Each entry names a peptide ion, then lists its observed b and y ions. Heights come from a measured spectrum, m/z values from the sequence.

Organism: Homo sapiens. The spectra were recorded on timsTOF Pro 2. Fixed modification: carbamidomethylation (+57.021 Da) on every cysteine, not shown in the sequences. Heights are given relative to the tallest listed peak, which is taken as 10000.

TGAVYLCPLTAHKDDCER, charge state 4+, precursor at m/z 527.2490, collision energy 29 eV
671.314  10000 (y11^2)
566.246  6880 (y9^2)
579.219  6240 (y4)
751.330  6099 (y12^2)
329.182  3972 (b4)
492.245  3901 (b5)
1131.485  3545 (y9)

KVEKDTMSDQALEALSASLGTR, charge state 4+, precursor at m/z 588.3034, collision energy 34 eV
533.304  10000 (y5)
691.373  9922 (y7)
673.835  9038 (b12^2)
773.875  7114 (b14^2)
830.417  5000 (b15^2)
581.774  3999 (b10^2)
759.892  3999 (y15^2)
738.356  3962 (b13^2)
517.745  3884 (b9^2)
604.341  3770 (y6)
357.213  3655 (b3)
919.455  3655 (b8)
617.293  3384 (b11^2)
333.188  3193 (y3)
804.457  3154 (y8)
875.495  2922 (y9)
1004.537  2732 (y10)
1034.482  2539 (b9)
485.308  2461 (b4)
832.423  2384 (b7)
1475.705  2039 (b13)
446.272  1808 (y4)
1233.578  1769 (b11)
1162.541  923 (b10)
1117.621  807 (y11)

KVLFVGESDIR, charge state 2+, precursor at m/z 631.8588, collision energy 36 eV
676.326  10000 (y6)
1035.547  8384 (y9)
341.255  5156 (b3)
1134.615  4224 (y10)
975.515  3665 (b9)
775.394  2856 (y7)
619.305  2732 (y5)
922.463  2299 (y8)

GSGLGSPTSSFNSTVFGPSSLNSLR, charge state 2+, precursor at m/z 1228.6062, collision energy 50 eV
459.220  10000 (b6)
930.500  9258 (y9)
489.278  8887 (y4)
1092.496  8887 (b12)
873.479  8765 (y8)
657.320  7285 (b8)
1277.685  6665 (y12)
1176.637  5679 (y11)
1379.644  5186 (b15)
1077.569  4692 (y10)
1364.717  3579 (y13)
1179.528  1111 (b13)